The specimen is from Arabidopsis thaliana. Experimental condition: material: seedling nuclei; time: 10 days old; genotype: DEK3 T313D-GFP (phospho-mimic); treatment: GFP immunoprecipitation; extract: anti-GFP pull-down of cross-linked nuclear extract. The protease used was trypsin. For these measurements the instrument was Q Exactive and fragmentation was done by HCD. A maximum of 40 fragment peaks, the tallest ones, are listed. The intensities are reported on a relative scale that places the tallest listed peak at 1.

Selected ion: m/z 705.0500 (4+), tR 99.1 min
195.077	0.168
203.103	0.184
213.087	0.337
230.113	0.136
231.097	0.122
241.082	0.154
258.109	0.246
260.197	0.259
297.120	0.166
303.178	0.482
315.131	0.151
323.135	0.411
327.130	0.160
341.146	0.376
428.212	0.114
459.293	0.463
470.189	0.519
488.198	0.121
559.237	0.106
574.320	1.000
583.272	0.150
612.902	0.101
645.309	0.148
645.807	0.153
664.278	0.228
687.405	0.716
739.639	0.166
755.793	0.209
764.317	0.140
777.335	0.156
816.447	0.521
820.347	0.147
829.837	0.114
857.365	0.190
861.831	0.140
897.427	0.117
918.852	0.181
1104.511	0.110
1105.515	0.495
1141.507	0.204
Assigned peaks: 260.197 is y(2); 459.293 is y(4); 574.320 is y(5); 687.405 is y(6); 816.447 is y(7); 645.309 is y(11)++; 764.317 is y(13)++; 829.837 is y(14)++; 739.639 is y(19)+++; 777.335 is y(20)+++; 820.347 is y(21)+++; 231.097 is b(2); 488.198 is b(4); 213.087 is b(2)-H2O; 341.146 is b(3)-H2O; 470.189 is b(4)-H2O; 583.272 is b(5)-H2O; 897.427 is b(8)-H2O; 1141.507 is b(10)-H2O; 755.793 is b(13)-H2O++; 861.831 is b(15)-H2O++; 918.852 is b(16)-H2O++; 203.103 is a(2); 230.113 is int TQ; 258.109 is int QE; 315.131 is int DAQ; 327.130 is int PDN; 428.212 is int IDAQ; 645.807 is y(11)++ M+1
What it could be:
- ETQELAKDEDMAEPDNM(+15.99)EIDAQIK, carrying a calcium ion in place of two protons (+37.947 Da) at an undetermined site | likely, 80%
- ETQELAKDEDMAEP(+15.99)DNMEIDAQIK plus a calcium ion in place of two protons (+37.947 Da), site not determined | unlikely, 5%
Too few site-determining ions to place the modification firmly.
Neutral mass: 2816.171 Da